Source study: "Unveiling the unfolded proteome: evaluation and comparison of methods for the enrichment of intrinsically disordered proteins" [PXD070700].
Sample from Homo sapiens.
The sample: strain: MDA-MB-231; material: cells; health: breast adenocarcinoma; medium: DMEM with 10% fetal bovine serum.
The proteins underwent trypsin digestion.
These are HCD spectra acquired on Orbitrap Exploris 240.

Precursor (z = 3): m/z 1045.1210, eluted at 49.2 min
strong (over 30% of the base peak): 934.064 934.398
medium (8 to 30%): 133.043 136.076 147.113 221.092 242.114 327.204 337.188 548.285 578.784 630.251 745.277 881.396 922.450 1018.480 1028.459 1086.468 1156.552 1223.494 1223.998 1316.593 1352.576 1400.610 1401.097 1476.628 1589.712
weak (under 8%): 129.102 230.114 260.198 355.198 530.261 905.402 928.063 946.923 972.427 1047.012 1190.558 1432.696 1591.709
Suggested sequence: YGIPGSIC(cam)DDYMATLC(cam)C(cam)PHC(cam)TLC(cam)QIK (almost certain)
Molecular formula: C131H205N35O42S6
Calculated monoisotopic mass: 3132.3306 Da
Intensity explained: 72%
Bonds covered: 15 of 25
From protein: Placenta-specific gene 8 protein (PLAC8, Q9NZF1)
Species: Homo sapiens
Precursor neutral mass: 3132.341 Da
Peak assignments:
- 147.113: y1 +K
- 260.198: y2 +I
- 548.285: y4 +C(cam)Q
- 922.450: y7 +C(cam)TL
- 530.261: y8 2+ +H
- 1156.552: y9 +P
- 578.784: y9 2+
- 1316.593: y10 +C(cam)
- 1476.628: y11 +C(cam)
- 1589.712: y12 +L
- 881.396: y14 2+ +AT
- 946.923: y15 2+ +M
- 1028.459: y16 2+ +Y
- 1223.494: y19 2+ +C(cam)DD
- 1400.610: y23 2+
- 934.064: y23 3+
- 221.092: b2 +YG
- 129.102: y1-H2O
- 242.114: internal PGS
- 355.198: internal IPGS
- 133.043: imm. C(cam)
- 136.076: imm. Y
- 934.398: y23 3+ isotope
- 1223.998: y19 2+ isotope